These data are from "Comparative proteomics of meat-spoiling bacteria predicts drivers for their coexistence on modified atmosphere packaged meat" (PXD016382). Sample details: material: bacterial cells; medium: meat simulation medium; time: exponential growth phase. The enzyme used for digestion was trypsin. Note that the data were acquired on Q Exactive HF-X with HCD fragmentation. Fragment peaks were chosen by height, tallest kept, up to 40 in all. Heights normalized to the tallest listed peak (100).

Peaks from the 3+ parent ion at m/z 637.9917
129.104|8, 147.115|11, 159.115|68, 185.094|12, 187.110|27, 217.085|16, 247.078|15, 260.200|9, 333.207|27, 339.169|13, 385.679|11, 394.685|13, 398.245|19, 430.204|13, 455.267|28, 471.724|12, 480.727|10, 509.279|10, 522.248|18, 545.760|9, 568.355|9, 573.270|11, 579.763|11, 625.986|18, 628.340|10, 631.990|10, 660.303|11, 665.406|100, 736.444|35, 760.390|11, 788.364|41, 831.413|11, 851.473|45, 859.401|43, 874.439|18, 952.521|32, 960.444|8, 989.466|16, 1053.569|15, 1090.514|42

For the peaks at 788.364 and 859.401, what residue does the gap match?
Observed difference: 71.037. Matching residue: alanine (A). Residue mass: 71.037.

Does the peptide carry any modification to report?
No, nothing to report.

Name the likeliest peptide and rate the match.
SVRDDSQATTDAPLGPGPK
Estimated confidence: near certain, 99%

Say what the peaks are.
- 147.115: y_1
- 398.245: y_4
- 455.267: y_5
- 568.355: y_6
- 665.406: y_7
- 333.207: y_7^2+
- 736.444: y_8
- 851.473: y_9
- 952.521: y_10
- 1053.569: y_11
- 187.110: b_2
- 573.270: b_5
- 660.303: b_6
- 788.364: b_7
- 394.685: b_7^2+
- 859.401: b_8
- 430.204: b_8^2+
- 960.444: b_9
- 480.727: b_9^2+
- 129.104: y_1-18
- 385.679: b_7-18^2+
- 471.724: b_9-18^2+
- 522.248: b_10-18^2+
- 579.763: b_11-18^2+
- 159.115: a_2
- 631.990: parent-18^3+
- 217.085: TD internal
Probably mixed in: SVTDNDNDGVLK (2+), giving y_2 260.200, y_7 760.390, y_8 874.439, y_9 989.466, y_10 1090.514